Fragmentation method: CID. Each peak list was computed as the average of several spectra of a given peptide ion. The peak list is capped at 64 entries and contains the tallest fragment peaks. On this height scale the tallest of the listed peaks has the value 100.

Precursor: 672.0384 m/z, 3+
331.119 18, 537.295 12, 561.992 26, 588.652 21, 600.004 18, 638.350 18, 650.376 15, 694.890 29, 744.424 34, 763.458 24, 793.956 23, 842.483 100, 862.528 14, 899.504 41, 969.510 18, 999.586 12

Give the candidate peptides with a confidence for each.
SENPVVLFEHVLLYNLK [99%]

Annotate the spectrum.
331.119: b3, 537.295: y4, 561.992: y14^3+, 600.004: y15^3+, 638.350: y10^2+, 650.376: y5, 694.890: y11^2+, 744.424: y12^2+, 763.458: y6, 793.956: y13^2+, 842.483: y14^2+, 862.528: y7, 899.504: y15^2+, 999.586: y8